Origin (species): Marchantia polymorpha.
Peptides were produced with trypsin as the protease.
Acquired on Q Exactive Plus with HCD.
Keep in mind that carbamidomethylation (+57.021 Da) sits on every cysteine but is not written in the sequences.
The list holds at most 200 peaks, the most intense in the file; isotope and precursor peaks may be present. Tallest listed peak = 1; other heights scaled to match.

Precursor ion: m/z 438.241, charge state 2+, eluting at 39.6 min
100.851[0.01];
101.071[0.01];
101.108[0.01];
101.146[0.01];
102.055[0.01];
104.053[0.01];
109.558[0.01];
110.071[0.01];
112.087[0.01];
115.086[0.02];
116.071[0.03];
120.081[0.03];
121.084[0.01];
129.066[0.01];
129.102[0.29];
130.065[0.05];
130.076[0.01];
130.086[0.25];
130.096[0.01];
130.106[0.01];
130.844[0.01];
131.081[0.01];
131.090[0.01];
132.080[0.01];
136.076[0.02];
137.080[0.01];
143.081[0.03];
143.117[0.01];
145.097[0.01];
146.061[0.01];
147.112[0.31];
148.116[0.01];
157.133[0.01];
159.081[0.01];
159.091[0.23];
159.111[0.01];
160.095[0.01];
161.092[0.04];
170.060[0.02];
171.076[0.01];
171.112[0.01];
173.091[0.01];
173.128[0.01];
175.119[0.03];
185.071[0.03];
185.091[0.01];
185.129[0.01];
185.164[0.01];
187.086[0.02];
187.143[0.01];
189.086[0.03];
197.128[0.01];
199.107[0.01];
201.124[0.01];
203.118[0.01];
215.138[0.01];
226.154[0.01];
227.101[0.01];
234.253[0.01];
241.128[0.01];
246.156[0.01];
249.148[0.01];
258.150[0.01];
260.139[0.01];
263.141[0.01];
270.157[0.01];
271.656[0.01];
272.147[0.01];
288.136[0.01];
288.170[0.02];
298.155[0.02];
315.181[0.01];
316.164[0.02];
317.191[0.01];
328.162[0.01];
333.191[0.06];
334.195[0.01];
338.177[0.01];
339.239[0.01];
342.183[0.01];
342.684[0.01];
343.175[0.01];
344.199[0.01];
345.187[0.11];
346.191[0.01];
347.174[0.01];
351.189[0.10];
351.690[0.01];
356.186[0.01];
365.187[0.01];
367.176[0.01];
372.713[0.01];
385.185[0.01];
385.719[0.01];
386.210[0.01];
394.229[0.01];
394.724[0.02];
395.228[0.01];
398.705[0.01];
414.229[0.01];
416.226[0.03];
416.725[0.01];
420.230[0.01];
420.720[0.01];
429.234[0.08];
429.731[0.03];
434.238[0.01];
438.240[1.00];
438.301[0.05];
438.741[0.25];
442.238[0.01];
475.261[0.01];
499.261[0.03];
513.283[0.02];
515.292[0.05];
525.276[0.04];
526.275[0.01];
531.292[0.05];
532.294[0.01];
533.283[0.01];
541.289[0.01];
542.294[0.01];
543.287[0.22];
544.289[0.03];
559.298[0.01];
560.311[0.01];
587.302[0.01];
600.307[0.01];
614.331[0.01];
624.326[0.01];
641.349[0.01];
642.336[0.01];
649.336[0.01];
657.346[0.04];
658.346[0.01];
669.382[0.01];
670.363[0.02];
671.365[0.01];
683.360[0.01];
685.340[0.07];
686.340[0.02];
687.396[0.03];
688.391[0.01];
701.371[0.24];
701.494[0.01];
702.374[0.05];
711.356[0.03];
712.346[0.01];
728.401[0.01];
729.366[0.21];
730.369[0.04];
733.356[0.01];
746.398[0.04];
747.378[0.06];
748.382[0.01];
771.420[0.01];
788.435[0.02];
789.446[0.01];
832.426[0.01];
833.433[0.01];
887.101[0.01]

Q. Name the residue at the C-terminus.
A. Lysine (K)

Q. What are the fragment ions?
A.
K immonium	101.108
R-NH3 immonium	112.087
y1-H2O	129.102
y1-NH3	130.086
y1	147.112
y1 13C	148.116
W immonium	159.091
W immonium 13C	160.095
a2	161.092
b2-H2O	171.076
int. PT-CO	171.112
b2	189.086
int. PT	199.107
int. TW-CO	260.139
b5-H2O²⁺	263.141
b5²⁺	272.147
int. TW	288.136
y2-H2O	315.181
y2-NH3	316.164
a3	317.191
b3-NH3	328.162
y2	333.191
y2 13C	334.195
y5²⁺	344.199
b3	345.187
b3 13C	346.191
b6²⁺	365.187
int. PTW-H2O	367.176
int. PTW	385.185
y6-H2O²⁺	385.719
y6-NH3²⁺	386.210
y6²⁺	394.724
y6²⁺ 13C	395.228
y3-H2O	416.226
prec-H2O²⁺	429.234
y3	434.238
prec²⁺	438.240
prec²⁺ 13C	438.741
b4	442.238
y4-H2O	513.283
a5	515.292
b5-H2O	525.276
y4	531.292
y4 13C	532.294
int. RPTW	541.289
b5	543.287
b5 13C	544.289
y5-H2O	669.382
y5-NH3	670.363
y5-NH3 13C	671.365
y5	687.396
a6	701.371
a6 13C	702.374
b6-H2O	711.356
b6-NH3	712.346
b6	729.366
b6 13C	730.369
y6	788.435
y6 13C	789.446

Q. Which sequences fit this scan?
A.
#1 STRPTWK | 0.99

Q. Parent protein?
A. glutathione transferase (AXG93_2587s1640, A0A176WQR5), residues 399 to 405; it is shared, with other genes numbering 2.

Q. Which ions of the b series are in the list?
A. b2, b3, b4, b5 and b6.

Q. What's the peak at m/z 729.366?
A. For m/z 729.366, the assignment is b6: the first 6 residues (STRPTW), charge 1+.